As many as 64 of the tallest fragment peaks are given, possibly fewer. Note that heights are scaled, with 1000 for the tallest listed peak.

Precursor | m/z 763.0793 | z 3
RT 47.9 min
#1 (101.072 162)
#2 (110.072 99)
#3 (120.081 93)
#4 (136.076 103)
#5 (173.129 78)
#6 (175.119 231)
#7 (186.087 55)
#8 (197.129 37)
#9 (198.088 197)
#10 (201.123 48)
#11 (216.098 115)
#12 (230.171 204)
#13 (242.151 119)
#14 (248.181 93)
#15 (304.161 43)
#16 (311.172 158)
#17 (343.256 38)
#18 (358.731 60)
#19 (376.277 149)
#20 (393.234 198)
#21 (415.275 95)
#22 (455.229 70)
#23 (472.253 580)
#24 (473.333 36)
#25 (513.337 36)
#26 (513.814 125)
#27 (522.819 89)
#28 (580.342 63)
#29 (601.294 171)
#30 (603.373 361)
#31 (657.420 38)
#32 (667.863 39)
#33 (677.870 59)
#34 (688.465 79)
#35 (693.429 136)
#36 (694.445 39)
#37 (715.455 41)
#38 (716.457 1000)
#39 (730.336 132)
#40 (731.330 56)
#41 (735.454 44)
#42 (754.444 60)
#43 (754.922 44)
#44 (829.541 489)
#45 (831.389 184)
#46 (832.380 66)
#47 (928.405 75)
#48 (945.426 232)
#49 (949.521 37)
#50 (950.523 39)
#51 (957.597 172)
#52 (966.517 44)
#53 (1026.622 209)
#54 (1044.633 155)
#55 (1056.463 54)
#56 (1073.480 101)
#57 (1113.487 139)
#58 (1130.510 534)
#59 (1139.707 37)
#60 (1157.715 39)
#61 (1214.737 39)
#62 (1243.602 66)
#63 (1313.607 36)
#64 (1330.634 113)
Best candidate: [TMT6plex]-YPLLLQSIGQNTEEPAER
Estimated confidence: confident
Alternatives: nothing close
PTMs: a TMT 6/10/11-plex tag on the N-terminus
Chemical formula: C98[13C]4H164N25[15N]O33
Theoretical neutral mass: 2286.2059 Da
Share of listed intensity explained: 78%
Backbone bonds with an ion: 15 of 17
Measured neutral mass: 2286.216 Da
Labelled peaks:
mz,ion
716.457,b(4)
472.253,y(4)
1130.510,y(10)
829.541,b(5)
603.373,b(3)
945.426,y(8)
175.119,y(1)
1026.622,b(7)-18
230.171,tag ion
393.234,b(1)
198.088,internal QS-18
831.389,y(7)
957.597,b(6)
601.294,y(5)
101.072,immonium Q
1044.633,b(7)
1113.487,y(10)-17
730.336,y(6)
242.151,internal LQ
216.098,internal QS
1330.634,y(12)
136.076,immonium Y
1073.480,y(9)
688.465,a(4)
173.129,internal SI-28
928.405,y(8)-17
455.229,y(4)-17
1243.602,y(11)
186.087,internal GQ
1056.463,y(9)-17
201.123,internal SI
304.161,y(2)
1157.715,b(8)
1214.737,b(9)
1139.707,b(8)-18
1313.607,y(12)-17

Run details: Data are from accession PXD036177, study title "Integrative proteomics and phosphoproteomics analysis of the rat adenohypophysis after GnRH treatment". The biological source of the sample is Rattus norvegicus. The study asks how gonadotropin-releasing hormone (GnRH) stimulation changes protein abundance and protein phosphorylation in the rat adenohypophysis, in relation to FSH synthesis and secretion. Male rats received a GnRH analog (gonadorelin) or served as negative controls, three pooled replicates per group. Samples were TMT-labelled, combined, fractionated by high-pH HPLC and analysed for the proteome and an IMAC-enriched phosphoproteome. Conditions of this sample: material: adenohypophysis; multiplexed conditions: negative control and GnRH (gonadorelin) treated. Protein digestion was performed with trypsin. The mass spectrometer used was Q Exactive HF, with HCD as the fragmentation method.